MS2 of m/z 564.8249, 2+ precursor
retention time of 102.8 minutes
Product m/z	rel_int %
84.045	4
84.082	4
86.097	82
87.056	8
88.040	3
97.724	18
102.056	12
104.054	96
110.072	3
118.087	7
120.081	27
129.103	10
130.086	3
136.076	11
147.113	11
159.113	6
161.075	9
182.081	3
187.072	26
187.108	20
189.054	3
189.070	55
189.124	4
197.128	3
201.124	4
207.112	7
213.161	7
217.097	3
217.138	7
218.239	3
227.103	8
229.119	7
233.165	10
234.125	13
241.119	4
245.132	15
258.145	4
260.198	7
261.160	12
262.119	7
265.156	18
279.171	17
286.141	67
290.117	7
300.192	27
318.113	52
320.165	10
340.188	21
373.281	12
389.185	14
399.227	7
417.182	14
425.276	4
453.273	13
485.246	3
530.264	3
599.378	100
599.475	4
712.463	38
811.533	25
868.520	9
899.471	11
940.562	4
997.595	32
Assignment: MGEVIPELLK
Confidence: 0.99
Molecular formula: C51H89N11O15S; Calculated mass: 1127.6260 Da; Precursor error: +8.2 ppm; Share of listed intensity explained: 73%; Backbone bonds with an ion: 8 of 9; Precursor neutral mass: 1127.635 Da; Order taken from the database: P6-E7
Annotated peaks: 84.045: imm(E-H2O) | 84.082: imm(K-NH3) | 86.097: imm(L/I) | 102.056: imm(E) | 104.054: imm(M) | 129.103: y1-H2O | 130.086: y1-NH3 | 147.113: y1 | 161.075: a2 | 187.072: int. GE | 189.070: b2 | 201.124: int. EV-CO | 213.161: int. VI | 227.103: int. PE | 229.119: int. EV | 260.198: y2 | 286.141: int. GEV | 290.117: a3 | 300.192: y5^2 | 318.113: b3 | 340.188: int. IPE | 373.281: y3 | 389.185: a4 | 399.227: int. GEVI | 417.182: b4 | 453.273: int. IPEL | 530.264: b5 | 599.378: y5 | 712.463: y6 | 811.533: y7 | 997.595: y9

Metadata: The biological source of the sample is Nematostella vectensis. Experimental condition: material: whole polyps (3 females pooled); strain: North Carolina population; treatment: control (20 °C, normal conditions). Protein cleavage by trypsin. MS2 spectra: HCD, acquired on Q Exactive.